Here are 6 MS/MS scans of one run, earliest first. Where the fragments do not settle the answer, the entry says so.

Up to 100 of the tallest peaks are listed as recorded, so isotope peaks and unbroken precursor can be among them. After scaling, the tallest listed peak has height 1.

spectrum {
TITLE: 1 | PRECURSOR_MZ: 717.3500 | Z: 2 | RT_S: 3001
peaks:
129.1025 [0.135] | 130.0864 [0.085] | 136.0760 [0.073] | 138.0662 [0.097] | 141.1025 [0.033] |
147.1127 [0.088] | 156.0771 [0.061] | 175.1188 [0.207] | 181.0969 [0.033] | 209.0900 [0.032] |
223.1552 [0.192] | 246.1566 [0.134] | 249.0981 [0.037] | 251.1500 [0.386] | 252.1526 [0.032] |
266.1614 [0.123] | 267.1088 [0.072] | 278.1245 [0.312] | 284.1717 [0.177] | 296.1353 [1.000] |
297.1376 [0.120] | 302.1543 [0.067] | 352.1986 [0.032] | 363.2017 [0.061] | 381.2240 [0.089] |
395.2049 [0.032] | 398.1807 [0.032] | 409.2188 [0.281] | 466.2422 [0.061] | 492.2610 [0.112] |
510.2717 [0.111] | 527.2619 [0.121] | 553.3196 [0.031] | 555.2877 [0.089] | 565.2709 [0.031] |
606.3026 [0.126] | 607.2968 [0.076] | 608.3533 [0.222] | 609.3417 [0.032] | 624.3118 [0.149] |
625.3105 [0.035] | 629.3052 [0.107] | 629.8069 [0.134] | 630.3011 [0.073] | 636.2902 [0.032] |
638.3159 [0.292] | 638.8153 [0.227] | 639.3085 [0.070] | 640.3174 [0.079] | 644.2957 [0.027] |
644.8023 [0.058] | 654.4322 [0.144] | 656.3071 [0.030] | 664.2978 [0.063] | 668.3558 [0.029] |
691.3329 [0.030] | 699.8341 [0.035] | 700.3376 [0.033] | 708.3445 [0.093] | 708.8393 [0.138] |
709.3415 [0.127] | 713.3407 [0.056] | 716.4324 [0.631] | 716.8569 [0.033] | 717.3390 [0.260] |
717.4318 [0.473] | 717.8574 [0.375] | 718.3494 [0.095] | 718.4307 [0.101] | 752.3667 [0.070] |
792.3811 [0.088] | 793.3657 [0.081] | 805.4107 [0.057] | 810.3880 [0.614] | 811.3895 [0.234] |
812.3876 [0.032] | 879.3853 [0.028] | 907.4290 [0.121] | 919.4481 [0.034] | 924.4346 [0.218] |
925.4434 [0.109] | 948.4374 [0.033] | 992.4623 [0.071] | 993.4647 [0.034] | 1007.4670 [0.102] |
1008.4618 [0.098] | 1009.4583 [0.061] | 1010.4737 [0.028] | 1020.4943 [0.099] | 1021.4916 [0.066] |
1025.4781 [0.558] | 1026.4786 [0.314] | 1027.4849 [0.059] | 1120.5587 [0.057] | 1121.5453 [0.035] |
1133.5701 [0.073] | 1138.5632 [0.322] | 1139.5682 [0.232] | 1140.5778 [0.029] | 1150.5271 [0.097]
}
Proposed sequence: SAHLTNPWNEHK (prob. 0.99)
Peak identities:
* 147.11 = y1+
* 284.17 = y2+
* 527.26 = y4+
* 713.34 = y5+
* 810.39 = y6+
* 924.43 = y7+
* 1025.48 = y8+
* 1138.56 = y9+
* 638.32 = y10++
* 296.14 = b3+
* 409.22 = b4+
* 510.27 = b5+
* 624.31 = b6+
* 1150.53 = b10+
* 644.30 = b11++
* 129.10 = y1-H2O+
* 130.09 = y1-NH3+
* 266.16 = y2-H2O+
* 395.20 = y3-H2O+
* 792.38 = y6-H2O+
* 793.37 = y6-NH3+
* 1007.47 = y8-H2O+
* 1120.56 = y9-H2O+
* 1121.55 = y9-NH3+
* 629.31 = y10-H2O++
* 629.81 = y10-NH3++
* 278.12 = b3-H2O+
* 492.26 = b5-H2O+
* 606.30 = b6-H2O+
* 381.22 = a4+
* 708.34 = prec-H2O++
* 708.84 = prec-NH3++
* 223.16 = int HL-CO
* 249.10 = int EH-H2O
* 251.15 = int HL
* 267.11 = int EH
* 352.20 = int HLT
* 398.18 = int NPW
* 466.24 = int HLTN
* 252.15 = int HL isotope
* 297.14 = b3+ isotope
* 625.31 = b6+ isotope
* 638.82 = y10++ isotope
* 709.34 = prec-NH3++ isotope
* 811.39 = y6+ isotope
* 812.39 = y6+ 2nd isotope
* 925.44 = y7+ isotope
* 1008.46 = y8-H2O+ isotope
* 1009.46 = y8-H2O+ 2nd isotope
* 1026.48 = y8+ isotope
* 1027.48 = y8+ 2nd isotope
* 1139.57 = y9+ isotope
* 1140.58 = y9+ 2nd isotope

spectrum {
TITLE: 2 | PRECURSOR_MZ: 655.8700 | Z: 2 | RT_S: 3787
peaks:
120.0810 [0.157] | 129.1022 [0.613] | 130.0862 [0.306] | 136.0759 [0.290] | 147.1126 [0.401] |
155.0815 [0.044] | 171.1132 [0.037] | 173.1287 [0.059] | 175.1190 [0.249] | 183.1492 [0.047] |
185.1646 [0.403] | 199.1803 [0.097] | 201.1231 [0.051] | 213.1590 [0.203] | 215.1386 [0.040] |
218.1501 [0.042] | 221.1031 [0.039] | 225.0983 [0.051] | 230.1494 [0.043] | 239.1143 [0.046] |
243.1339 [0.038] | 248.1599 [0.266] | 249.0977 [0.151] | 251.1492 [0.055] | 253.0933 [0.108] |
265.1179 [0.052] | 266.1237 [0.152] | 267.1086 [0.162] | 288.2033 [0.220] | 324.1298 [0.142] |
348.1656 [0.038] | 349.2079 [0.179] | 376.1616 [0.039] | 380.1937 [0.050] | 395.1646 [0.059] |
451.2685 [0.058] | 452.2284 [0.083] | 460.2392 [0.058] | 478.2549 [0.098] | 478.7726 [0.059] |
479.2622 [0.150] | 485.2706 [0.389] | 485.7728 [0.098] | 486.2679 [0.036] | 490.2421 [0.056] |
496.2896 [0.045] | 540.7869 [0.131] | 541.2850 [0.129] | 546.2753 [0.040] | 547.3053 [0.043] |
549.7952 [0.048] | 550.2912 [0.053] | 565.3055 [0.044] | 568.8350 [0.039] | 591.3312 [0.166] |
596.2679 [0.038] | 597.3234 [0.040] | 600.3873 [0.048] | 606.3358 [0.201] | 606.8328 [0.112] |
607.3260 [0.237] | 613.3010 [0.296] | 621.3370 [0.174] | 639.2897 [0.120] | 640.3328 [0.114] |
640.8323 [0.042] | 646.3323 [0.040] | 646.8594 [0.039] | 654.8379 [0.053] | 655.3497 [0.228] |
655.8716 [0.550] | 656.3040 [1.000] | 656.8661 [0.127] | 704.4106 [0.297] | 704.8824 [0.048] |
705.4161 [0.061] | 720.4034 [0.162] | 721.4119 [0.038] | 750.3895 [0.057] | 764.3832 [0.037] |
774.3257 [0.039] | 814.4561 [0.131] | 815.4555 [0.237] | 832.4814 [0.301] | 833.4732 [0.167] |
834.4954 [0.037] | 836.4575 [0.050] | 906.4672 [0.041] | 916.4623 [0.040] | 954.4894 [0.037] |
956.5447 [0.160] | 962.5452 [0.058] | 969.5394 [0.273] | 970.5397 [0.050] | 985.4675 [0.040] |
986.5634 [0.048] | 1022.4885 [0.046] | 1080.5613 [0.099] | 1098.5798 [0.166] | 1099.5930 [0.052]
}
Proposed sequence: VLEHQLLQ[Deamidated]TTK (prob. 0.99)
Peak identities:
* 147.11 = y1+
* 248.16 = y2+
* 349.21 = y3+
* 478.25 = y4+
* 591.33 = y5+
* 704.41 = y6+
* 832.48 = y7+
* 969.54 = y8+
* 485.27 = y8++
* 1098.58 = y9+
* 549.80 = y9++
* 606.34 = y10++
* 213.16 = b2+
* 479.26 = b4+
* 607.33 = b5+
* 720.40 = b6+
* 833.47 = b7+
* 962.55 = b8+
* 129.10 = y1-H2O+
* 130.09 = y1-NH3+
* 230.15 = y2-H2O+
* 460.24 = y4-H2O+
* 814.46 = y7-H2O+
* 815.46 = y7-NH3+
* 1080.56 = y9-H2O+
* 540.79 = y9-H2O++
* 597.32 = y10-H2O++
* 185.16 = a2+
* 451.27 = a4+
* 646.86 = prec-H2O++
* 655.87 = prec++
* 215.14 = int LE-CO
* 239.11 = int EH-CO
* 243.13 = int LE
* 249.10 = int EH-H2O
* 266.12 = int HQ
* 267.11 = int EH
* 380.19 = int LEH
* 395.16 = int EHQ
* 485.77 = y8++ isotope
* 541.29 = y9-H2O++ isotope
* 606.83 = y10++ isotope
* 705.42 = y6+ isotope
* 721.41 = b6+ isotope
* 970.54 = y8+ isotope

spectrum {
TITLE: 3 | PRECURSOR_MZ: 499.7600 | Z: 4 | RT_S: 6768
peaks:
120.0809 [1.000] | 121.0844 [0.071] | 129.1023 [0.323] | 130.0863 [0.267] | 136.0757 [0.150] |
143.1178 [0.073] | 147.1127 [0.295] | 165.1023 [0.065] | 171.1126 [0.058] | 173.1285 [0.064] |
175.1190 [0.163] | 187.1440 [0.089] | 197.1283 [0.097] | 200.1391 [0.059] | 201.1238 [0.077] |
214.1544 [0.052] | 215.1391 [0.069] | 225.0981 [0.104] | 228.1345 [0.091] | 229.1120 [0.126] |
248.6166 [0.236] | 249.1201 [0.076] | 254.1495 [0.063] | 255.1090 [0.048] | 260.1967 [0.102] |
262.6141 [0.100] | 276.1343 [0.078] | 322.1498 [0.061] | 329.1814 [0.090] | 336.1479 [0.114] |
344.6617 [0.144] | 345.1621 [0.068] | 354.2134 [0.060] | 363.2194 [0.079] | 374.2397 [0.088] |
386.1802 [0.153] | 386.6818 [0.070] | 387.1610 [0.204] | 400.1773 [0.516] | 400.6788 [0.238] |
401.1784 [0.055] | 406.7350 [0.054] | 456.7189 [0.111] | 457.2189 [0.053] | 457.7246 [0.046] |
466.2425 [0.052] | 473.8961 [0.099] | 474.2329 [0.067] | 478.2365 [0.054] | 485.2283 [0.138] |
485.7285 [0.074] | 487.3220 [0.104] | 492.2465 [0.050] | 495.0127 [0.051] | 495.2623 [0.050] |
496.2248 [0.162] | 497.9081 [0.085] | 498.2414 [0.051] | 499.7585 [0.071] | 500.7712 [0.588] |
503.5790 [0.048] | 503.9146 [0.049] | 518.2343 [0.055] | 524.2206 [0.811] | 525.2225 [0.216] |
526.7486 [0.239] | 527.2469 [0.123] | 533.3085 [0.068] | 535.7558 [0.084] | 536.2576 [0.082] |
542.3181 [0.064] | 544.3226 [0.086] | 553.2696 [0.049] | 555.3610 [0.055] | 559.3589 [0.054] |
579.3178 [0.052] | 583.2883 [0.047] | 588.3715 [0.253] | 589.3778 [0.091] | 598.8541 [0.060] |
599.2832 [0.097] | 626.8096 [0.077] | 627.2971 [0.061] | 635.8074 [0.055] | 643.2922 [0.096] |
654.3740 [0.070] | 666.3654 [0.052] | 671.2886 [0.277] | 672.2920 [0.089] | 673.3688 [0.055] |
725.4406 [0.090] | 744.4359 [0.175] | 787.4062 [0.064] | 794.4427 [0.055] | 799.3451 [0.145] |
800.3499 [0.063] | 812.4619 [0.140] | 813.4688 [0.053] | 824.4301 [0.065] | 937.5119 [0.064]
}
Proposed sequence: DRDHFQLGTLSHTLNIK with an M+1 precursor (prob. 0.90)
Peak identities:
* 147.11 = y1+
* 260.20 = y2+
* 374.24 = y3+
* 487.32 = y4+
* 588.37 = y5+
* 363.22 = y6++
* 812.46 = y7+
* 406.74 = y7++
* 598.85 = y11++
* 387.16 = b3+
* 524.22 = b4+
* 262.61 = b4++
* 671.29 = b5+
* 336.15 = b5++
* 799.35 = b6+
* 400.18 = b6++
* 456.72 = b7++
* 485.23 = b8++
* 535.76 = b9++
* 635.81 = b11++
* 503.58 = b13+++
* 129.10 = y1-H2O+
* 130.09 = y1-NH3+
* 354.21 = y6-H2O++
* 533.31 = y10-H2O++
* 654.37 = y12-NH3++
* 255.11 = b2-NH3+
* 526.75 = b9-H2O++
* 583.29 = b10-H2O++
* 626.81 = b11-H2O++
* 627.30 = b11-NH3++
* 496.22 = a4+
* 643.29 = a5+
* 495.01 = prec-H2O++++
* 495.26 = prec-NH3++++
* 143.12 = int LG-CO
* 171.11 = int LG
* 173.13 = int LS-CO
* 187.14 = int TL-CO
* 197.13 = int TL-H2O
* 200.14 = int LN-CO
* 201.12 = int LS
* 215.14 = int TL
* 225.10 = int SH
* 228.13 = int LN
* 276.13 = int FQ
* 329.18 = int TLN
* 466.24 = int HTLN
* 120.08 = imm F
* 121.08 = imm F isotope
* 400.68 = b6++ isotope
* 401.18 = b6++ 2nd isotope
* 457.22 = b7++ isotope
* 457.72 = b7++ 2nd isotope
* 485.73 = b8++ isotope
* 503.91 = b13+++ isotope
* 525.22 = b4+ isotope
* 527.25 = b9-H2O++ isotope
* 536.26 = b9++ isotope
* 589.38 = y5+ isotope
* 672.29 = b5+ isotope
* 800.35 = b6+ isotope
* 813.47 = y7+ isotope

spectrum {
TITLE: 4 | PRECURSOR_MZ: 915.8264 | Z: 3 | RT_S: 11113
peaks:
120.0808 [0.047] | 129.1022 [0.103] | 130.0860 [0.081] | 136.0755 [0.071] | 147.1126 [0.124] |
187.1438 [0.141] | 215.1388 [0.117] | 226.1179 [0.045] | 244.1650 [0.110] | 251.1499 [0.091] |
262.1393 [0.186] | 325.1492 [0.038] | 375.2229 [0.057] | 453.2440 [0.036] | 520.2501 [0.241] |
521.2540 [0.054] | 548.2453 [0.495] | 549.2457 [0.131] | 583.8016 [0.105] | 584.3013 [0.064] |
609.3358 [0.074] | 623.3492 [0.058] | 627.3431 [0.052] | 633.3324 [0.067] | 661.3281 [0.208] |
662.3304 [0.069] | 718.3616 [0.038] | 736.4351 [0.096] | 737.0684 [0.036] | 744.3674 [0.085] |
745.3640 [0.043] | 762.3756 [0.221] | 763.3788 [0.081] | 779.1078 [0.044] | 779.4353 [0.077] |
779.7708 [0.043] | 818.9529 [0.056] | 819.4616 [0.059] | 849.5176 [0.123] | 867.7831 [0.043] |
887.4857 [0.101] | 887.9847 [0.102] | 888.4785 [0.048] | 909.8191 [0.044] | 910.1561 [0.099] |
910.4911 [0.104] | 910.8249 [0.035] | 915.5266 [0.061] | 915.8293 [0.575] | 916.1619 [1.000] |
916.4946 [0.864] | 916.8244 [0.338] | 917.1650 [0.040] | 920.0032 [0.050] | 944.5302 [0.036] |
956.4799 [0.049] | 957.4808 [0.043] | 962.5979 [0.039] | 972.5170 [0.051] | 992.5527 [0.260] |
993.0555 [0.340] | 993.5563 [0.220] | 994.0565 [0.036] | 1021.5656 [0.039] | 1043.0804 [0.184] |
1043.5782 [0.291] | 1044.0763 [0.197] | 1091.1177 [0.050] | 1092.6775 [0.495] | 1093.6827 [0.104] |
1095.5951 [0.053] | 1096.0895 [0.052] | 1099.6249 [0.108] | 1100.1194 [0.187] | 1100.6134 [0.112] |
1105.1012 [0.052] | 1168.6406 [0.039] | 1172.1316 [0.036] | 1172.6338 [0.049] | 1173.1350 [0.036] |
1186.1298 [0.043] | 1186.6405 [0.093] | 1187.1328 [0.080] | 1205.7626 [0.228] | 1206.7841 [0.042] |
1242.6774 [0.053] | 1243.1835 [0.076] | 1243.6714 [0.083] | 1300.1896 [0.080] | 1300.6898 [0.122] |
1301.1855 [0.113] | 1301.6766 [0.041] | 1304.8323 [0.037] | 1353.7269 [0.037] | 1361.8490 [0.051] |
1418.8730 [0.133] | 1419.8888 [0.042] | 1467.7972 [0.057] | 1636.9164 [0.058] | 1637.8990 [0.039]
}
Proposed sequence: [Gln->pyro-Glu]-QGELHLTPLHGILQLRPSFSYLDK (prob. 0.99)
Peak identities:
* 147.11 = y1+
* 262.14 = y2+
* 375.22 = y3+
* 956.48 = y8+
* 1353.73 = y11+
* 1636.92 = y14+
* 818.95 = y14++
* 887.49 = y15++
* 992.55 = y17++
* 1043.08 = y18++
* 1099.62 = y19++
* 548.25 = b5+
* 661.33 = b6+
* 762.38 = b7+
* 972.52 = b9+
* 583.80 = b11++
* 1186.13 = b21++
* 1242.68 = b22++
* 1300.19 = b23++
* 129.10 = y1-H2O+
* 130.09 = y1-NH3+
* 1091.12 = y19-NH3++
* 744.37 = b7-H2O+
* 1095.60 = b20-H2O++
* 520.25 = a5+
* 633.33 = a6+
* 909.82 = prec-H2O+++
* 910.16 = prec-NH3+++
* 915.83 = prec+++
* 251.15 = int LH
* 120.08 = imm F
* 136.08 = imm Y
* 521.25 = a5+ isotope
* 549.25 = b5+ isotope
* 584.30 = b11++ isotope
* 662.33 = b6+ isotope
* 745.36 = b7-H2O+ isotope
* 763.38 = b7+ isotope
* 819.46 = y14++ isotope
* 887.98 = y15++ isotope
* 888.48 = y15++ 2nd isotope
* 910.49 = prec-NH3+++ isotope
* 910.82 = prec-NH3+++ 2nd isotope
* 916.16 = prec+++ isotope
* 916.49 = prec+++ 2nd isotope
* 916.82 = prec+++ 3rd isotope
* 957.48 = y8+ isotope
* 993.06 = y17++ isotope
* 993.56 = y17++ 2nd isotope
* 994.06 = y17++ 3rd isotope
* 1043.58 = y18++ isotope
* 1044.08 = y18++ 2nd isotope
* 1096.09 = b20-H2O++ isotope
* 1100.12 = y19++ isotope
* 1100.61 = y19++ 2nd isotope
* 1186.64 = b21++ isotope
* 1187.13 = b21++ 2nd isotope
* 1243.18 = b22++ isotope
* 1300.69 = b23++ isotope
* 1301.19 = b23++ 2nd isotope
* 1301.68 = b23++ 3rd isotope
Likely interfering peptide: TIAQGGVLPNIQAVLLPK/2 at m/z 916.55, with b2+ 215.14, y2+ 244.17, b7+ 627.34, y10+ 1092.68, y11+ 1205.76, y12+ 1304.83, y13+ 1361.85, y14+ 1418.87

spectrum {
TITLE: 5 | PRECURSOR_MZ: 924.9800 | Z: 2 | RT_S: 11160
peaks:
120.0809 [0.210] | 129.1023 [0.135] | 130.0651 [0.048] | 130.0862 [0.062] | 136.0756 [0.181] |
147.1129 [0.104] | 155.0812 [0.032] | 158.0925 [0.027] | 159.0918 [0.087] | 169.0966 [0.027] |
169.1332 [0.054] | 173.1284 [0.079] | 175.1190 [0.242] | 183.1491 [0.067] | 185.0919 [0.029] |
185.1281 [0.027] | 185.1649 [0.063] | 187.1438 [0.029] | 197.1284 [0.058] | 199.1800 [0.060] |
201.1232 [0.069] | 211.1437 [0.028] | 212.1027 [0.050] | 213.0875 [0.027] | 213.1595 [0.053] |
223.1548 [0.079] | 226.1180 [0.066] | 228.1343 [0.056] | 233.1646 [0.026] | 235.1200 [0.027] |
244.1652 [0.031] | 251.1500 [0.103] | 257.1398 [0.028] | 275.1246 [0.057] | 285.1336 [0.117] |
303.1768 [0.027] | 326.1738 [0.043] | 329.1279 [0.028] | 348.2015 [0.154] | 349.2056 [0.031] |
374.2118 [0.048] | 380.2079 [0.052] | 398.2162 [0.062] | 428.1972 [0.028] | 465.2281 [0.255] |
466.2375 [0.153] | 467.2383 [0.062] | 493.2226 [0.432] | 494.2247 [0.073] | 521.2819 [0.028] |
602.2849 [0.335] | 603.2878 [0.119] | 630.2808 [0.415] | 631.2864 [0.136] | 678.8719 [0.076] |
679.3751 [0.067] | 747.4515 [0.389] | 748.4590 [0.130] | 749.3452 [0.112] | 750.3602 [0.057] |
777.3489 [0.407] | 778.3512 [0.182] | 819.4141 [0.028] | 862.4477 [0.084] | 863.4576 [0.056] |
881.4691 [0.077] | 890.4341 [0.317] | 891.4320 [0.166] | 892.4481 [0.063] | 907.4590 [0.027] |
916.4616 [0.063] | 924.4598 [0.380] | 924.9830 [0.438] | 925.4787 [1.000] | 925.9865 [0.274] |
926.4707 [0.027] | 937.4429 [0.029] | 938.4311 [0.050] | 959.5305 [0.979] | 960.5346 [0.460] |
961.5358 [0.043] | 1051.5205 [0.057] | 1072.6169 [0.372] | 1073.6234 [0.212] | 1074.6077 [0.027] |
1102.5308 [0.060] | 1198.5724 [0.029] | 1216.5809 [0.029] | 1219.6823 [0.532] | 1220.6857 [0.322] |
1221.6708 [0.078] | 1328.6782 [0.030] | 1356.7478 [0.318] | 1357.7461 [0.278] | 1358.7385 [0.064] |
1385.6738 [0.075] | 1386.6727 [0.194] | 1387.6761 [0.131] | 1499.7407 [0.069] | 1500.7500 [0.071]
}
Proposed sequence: [Gln->pyro-Glu]-QIMHHFIPDLLFAQR (prob. 0.99)
Peak identities:
* 175.12 = y1+
* 303.18 = y2+
* 374.21 = y3+
* 521.28 = y4+
* 747.45 = y6+
* 959.53 = y8+
* 1072.62 = y9+
* 1219.68 = y10+
* 1356.75 = y11+
* 678.87 = y11++
* 493.22 = b4+
* 630.28 = b5+
* 777.35 = b6+
* 890.43 = b7+
* 1328.68 = b11+
* 158.09 = y1-NH3+
* 1198.57 = b10-NH3+
* 197.13 = a2+
* 465.23 = a4+
* 602.28 = a5+
* 916.46 = prec-NH3++
* 924.98 = prec++
* 183.15 = int IP-CO
* 185.09 = int PD-CO
* 211.14 = int IP
* 213.09 = int PD
* 257.14 = int HF-CO
* 275.12 = int HH
* 285.13 = int HF
* 398.22 = int HFI
* 120.08 = imm F
* 494.22 = b4+ isotope
* 603.29 = a5+ isotope
* 631.29 = b5+ isotope
* 679.38 = y11++ isotope
* 748.46 = y6+ isotope
* 778.35 = b6+ isotope
* 891.43 = b7+ isotope
* 960.53 = y8+ isotope
* 961.54 = y8+ 2nd isotope
* 1073.62 = y9+ isotope
* 1220.69 = y10+ isotope
* 1357.75 = y11+ isotope
* 1358.74 = y11+ 2nd isotope

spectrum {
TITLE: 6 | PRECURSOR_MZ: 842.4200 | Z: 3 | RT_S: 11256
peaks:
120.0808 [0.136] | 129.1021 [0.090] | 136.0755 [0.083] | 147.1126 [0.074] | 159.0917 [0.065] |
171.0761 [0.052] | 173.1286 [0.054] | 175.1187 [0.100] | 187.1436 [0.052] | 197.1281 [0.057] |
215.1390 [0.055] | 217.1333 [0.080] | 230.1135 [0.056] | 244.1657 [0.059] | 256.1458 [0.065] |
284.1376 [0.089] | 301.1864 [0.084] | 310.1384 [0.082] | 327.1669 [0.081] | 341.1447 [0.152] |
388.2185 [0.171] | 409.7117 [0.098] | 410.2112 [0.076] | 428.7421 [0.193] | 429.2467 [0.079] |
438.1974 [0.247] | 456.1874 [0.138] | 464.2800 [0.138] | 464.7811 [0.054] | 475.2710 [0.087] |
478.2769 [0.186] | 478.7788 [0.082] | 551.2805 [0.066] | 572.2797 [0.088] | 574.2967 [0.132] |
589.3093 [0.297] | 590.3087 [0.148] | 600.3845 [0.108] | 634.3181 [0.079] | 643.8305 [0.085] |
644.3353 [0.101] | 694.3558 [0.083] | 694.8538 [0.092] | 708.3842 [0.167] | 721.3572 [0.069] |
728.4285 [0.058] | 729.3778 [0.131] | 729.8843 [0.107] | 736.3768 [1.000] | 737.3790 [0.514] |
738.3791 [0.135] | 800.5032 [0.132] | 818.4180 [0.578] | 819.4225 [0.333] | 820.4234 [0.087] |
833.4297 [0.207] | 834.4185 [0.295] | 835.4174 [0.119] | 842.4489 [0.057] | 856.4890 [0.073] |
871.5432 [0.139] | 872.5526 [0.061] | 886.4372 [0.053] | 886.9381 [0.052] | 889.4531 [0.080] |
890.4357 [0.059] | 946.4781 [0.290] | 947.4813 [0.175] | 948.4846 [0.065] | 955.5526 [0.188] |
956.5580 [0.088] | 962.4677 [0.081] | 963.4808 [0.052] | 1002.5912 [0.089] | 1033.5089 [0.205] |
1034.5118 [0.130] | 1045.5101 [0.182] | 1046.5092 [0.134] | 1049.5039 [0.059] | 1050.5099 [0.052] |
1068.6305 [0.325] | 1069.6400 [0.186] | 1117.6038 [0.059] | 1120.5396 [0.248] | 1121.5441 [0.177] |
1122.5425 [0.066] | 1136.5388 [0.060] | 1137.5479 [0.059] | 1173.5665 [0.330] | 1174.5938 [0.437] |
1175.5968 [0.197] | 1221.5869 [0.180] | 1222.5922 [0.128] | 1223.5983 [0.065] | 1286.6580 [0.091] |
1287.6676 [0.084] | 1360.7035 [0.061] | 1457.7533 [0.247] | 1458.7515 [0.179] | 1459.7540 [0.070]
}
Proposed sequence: QLLHN[Deamidated]FPPDQLTSSGAPFWSGPK (prob. 0.60); else Q[Deamidated]LLHNFPPDQLTSSGAPFWSGPK (prob. 0.30); else QLLHNFPPDQLTSSGAPFWSGPK with an M+1 precursor (prob. 0.05)
Peak identities, assuming the first:
* 147.11 = y1+
* 244.17 = y2+
* 301.19 = y3+
* 388.22 = y4+
* 574.30 = y5+
* 818.42 = y7+
* 409.71 = y7++
* 889.45 = y8+
* 946.48 = y9+
* 1033.51 = y10+
* 1120.54 = y11+
* 1221.59 = y12+
* 886.44 = y17++
* 129.10 = y1-H2O+
* 589.31 = b5-H2O+
* 736.38 = b6-H2O+
* 833.43 = b7-H2O+
* 834.42 = b7-NH3+
* 1045.51 = b9-H2O+
* 1173.57 = b10-H2O+
* 1286.66 = b11-H2O+
* 643.83 = b11-H2O++
* 694.36 = b12-H2O++
* 187.14 = int LT-CO
* 197.13 = int LT-H2O
* 215.14 = int LT
* 310.14 = int PPD
* 341.14 = int PDQ
* 438.20 = int PPDQ
* 551.28 = int PPDQL
* 120.08 = imm F
* 159.09 = imm W
* 410.21 = y7++ isotope
* 590.31 = b5-H2O+ isotope
* 644.34 = b11-H2O++ isotope
* 694.85 = b12-H2O++ isotope
* 737.38 = b6-H2O+ isotope
* 738.38 = b6-H2O+ 2nd isotope
* 819.42 = y7+ isotope
* 820.42 = y7+ 2nd isotope
* 835.42 = b7-NH3+ isotope
* 886.94 = y17++ isotope
* 947.48 = y9+ isotope
* 948.48 = y9+ 2nd isotope
* 1034.51 = y10+ isotope
* 1046.51 = b9-H2O+ isotope
* 1121.54 = y11+ isotope
* 1122.54 = y11+ 2nd isotope
* 1222.59 = y12+ isotope
* 1223.60 = y12+ 2nd isotope
* 1287.67 = b11-H2O+ isotope
Likely interfering peptide: IGLIHGHQVIPWGDMASLALLQR/3 at m/z 842.46, with y1+ 175.12, y5+ 600.38, y7+ 800.50, b10+ 1068.63, y10+ 1117.60, y12+ 1360.70, y13+ 1457.75

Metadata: Organism: Homo sapiens. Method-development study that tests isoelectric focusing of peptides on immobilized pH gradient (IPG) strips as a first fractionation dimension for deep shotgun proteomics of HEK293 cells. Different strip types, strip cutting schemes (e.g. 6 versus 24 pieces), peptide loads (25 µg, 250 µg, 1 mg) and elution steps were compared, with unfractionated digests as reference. Proteins were digested with trypsin. Fragmentation was done with HCD.